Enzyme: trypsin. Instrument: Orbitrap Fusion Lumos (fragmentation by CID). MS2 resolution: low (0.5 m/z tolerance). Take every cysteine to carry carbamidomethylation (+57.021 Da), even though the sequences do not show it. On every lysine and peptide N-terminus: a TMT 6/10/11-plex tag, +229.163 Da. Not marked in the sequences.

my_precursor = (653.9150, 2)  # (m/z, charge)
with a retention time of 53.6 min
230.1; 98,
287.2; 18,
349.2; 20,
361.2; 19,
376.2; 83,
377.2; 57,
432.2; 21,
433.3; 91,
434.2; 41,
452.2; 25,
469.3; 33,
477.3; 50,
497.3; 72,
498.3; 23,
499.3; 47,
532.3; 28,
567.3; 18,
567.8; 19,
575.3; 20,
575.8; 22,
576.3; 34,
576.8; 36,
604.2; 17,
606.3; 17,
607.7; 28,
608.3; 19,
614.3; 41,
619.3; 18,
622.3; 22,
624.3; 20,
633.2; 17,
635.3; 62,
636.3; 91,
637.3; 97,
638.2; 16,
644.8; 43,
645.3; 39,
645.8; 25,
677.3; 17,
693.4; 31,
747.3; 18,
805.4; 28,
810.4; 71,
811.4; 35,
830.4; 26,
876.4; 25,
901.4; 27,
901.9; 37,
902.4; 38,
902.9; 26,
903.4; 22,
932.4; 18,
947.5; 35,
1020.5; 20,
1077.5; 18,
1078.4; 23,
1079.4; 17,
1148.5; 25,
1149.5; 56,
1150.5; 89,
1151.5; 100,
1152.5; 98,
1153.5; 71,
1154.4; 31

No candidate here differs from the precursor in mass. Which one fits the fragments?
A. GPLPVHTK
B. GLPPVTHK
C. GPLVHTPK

Answer: A

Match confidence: very likely, 95%
Fragment matches:
m/z 287.2: b1
m/z 376.2: y1
m/z 469.3: a3
m/z 477.3: y2
m/z 497.3: b3
m/z 498.3: b3 isotope
m/z 614.3: y3
m/z 644.8: p-H2O 2+
m/z 693.4: b5
m/z 810.4: y5
m/z 811.4: y5 isotope
m/z 830.4: b6
m/z 1020.5: y7